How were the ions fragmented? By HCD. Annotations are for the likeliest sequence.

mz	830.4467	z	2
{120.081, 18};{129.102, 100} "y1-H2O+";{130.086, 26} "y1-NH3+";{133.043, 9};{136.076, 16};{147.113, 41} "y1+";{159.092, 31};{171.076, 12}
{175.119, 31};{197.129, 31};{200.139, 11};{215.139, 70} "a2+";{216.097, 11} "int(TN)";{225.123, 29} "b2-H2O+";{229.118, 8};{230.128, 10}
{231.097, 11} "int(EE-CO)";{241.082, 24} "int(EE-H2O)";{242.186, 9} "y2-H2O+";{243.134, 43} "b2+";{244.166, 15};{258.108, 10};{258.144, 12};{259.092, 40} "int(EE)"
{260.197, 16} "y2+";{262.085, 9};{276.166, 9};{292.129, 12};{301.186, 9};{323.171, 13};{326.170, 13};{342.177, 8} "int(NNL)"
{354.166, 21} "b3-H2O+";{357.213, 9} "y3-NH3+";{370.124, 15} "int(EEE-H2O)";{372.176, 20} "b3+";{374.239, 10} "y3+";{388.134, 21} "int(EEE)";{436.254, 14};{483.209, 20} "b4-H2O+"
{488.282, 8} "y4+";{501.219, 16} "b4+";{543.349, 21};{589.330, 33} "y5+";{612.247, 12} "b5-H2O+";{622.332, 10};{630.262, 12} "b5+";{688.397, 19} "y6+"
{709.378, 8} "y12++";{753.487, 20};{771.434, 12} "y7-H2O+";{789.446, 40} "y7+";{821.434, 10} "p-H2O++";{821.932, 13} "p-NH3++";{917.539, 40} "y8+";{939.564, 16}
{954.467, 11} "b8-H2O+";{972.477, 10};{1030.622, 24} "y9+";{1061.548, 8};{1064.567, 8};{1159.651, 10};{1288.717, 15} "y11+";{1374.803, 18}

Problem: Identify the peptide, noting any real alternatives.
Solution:
1. ELEEELKTVTNNLK - confident, 99%

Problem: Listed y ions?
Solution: y1, y2, y3, y4, y5, y6, y7, y8, y9, y11 and y12.

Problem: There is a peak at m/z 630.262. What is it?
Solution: The peak at m/z 630.262 is b5+: the first 5 residues (ELEEE), charge 1+.

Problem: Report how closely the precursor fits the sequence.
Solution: Theoretical m/z = 830.4436, thus error = +3.7 ppm.